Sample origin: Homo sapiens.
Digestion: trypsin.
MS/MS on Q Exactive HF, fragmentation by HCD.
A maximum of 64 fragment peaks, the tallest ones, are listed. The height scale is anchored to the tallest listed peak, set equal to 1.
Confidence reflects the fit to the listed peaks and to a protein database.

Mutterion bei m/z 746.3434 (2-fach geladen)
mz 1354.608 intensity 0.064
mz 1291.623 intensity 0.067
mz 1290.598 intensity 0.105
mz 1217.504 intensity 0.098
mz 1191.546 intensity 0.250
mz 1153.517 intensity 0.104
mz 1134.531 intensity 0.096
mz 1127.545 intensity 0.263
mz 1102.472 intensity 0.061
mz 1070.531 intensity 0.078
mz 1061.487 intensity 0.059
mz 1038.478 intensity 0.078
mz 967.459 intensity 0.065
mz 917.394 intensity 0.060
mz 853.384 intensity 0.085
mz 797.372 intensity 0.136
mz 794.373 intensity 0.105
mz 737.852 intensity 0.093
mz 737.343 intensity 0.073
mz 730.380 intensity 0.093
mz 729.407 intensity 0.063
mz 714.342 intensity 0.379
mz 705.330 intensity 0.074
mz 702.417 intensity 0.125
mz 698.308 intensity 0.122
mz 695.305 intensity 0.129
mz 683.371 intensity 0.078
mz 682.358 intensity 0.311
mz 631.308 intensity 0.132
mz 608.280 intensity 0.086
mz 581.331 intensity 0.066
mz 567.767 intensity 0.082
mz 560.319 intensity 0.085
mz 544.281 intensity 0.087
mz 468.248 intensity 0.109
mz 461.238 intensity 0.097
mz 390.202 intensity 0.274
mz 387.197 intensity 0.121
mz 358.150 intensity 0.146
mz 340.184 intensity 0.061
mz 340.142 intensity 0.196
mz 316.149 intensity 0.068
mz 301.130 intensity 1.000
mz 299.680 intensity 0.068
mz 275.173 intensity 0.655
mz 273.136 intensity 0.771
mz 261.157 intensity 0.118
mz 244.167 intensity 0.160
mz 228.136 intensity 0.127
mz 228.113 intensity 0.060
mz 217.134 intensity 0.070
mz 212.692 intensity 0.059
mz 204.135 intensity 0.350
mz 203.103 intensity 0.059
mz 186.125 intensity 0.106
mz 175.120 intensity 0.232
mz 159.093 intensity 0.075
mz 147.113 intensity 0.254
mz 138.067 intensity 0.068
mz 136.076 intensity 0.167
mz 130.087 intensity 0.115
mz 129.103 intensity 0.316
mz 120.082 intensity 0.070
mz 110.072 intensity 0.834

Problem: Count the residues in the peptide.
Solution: The peptide has 14 residues.

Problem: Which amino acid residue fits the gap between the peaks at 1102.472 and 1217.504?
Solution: The spacing comes out at 115.032. That corresponds to asparagine (N) with deamidation, residue mass 115.027.

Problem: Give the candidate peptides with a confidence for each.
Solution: {"HYGPGWVSM[+15.9949]AN[+0.9840]AGK": "99%"}

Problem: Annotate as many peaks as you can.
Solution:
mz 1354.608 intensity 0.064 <y13>
mz 1291.623 intensity 0.067 <unknown>
mz 1290.598 intensity 0.105 <unknown>
mz 1217.504 intensity 0.098 <b11>
mz 1191.546 intensity 0.250 <y12>
mz 1153.517 intensity 0.104 <unknown>
mz 1134.531 intensity 0.096 <y11>
mz 1127.545 intensity 0.263 <y12-CH4SO>
mz 1102.472 intensity 0.061 <b10>
mz 1070.531 intensity 0.078 <y11-CH4SO>
mz 1061.487 intensity 0.059 <unknown>
mz 1038.478 intensity 0.078 <b10-CH4SO>
mz 967.459 intensity 0.065 <unknown>
mz 917.394 intensity 0.060 <unknown>
mz 853.384 intensity 0.085 <unknown>
mz 797.372 intensity 0.136 <b7>
mz 794.373 intensity 0.105 <y8>
mz 737.852 intensity 0.093 <unknown>
mz 737.343 intensity 0.073 <p-H2O++>
mz 730.380 intensity 0.093 <unknown>
mz 729.407 intensity 0.063 <unknown>
mz 714.342 intensity 0.379 <p-CH4SO++>
mz 705.330 intensity 0.074 <unknown>
mz 702.417 intensity 0.125 <unknown>
mz 698.308 intensity 0.122 <b6>
mz 695.305 intensity 0.129 <y7>
mz 683.371 intensity 0.078 <unknown>
mz 682.358 intensity 0.311 <unknown>
mz 631.308 intensity 0.132 <y7-CH4SO>
mz 608.280 intensity 0.086 <y6>
mz 581.331 intensity 0.066 <unknown>
mz 567.767 intensity 0.082 <y11++>
mz 560.319 intensity 0.085 <unknown>
mz 544.281 intensity 0.087 <unknown>
mz 468.248 intensity 0.109 <unknown>
mz 461.238 intensity 0.097 <y5>
mz 390.202 intensity 0.274 <y4>
mz 387.197 intensity 0.121 <unknown>
mz 358.150 intensity 0.146 <b3>
mz 340.184 intensity 0.061 <unknown>
mz 340.142 intensity 0.196 <b3-H2O>
mz 316.149 intensity 0.068 <unknown>
mz 301.130 intensity 1.000 <b2>
mz 299.680 intensity 0.068 <unknown>
mz 275.173 intensity 0.655 <y3>
mz 273.136 intensity 0.771 <a2>
mz 261.157 intensity 0.118 <unknown>
mz 244.167 intensity 0.160 <unknown>
mz 228.136 intensity 0.127 <unknown>
mz 228.113 intensity 0.060 <unknown>
mz 217.134 intensity 0.070 <unknown>
mz 212.692 intensity 0.059 <unknown>
mz 204.135 intensity 0.350 <y2>
mz 203.103 intensity 0.059 <unknown>
mz 186.125 intensity 0.106 <y2-H2O>
mz 175.120 intensity 0.232 <unknown>
mz 159.093 intensity 0.075 <imm(W)>
mz 147.113 intensity 0.254 <y1>
mz 138.067 intensity 0.068 <unknown>
mz 136.076 intensity 0.167 <imm(Y)>
mz 130.087 intensity 0.115 <y1-NH3>
mz 129.103 intensity 0.316 <y1-H2O>
mz 120.082 intensity 0.070 <unknown>
mz 110.072 intensity 0.834 <imm(H)>

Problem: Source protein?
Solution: Peptidyl-prolyl cis-trans isomerase B (PPIB, P23284), residues 132 to 145.

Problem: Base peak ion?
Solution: m/z 301.130, ion b2, the first 2 residues (HY), charge 1+.

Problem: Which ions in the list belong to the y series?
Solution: y1, y2, y3, y4, y5, y6, y7, y8, y11, y12 and y13.

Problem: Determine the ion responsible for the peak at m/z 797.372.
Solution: m/z 797.372: b7, the first 7 residues (HYGPGWV), charge 1+.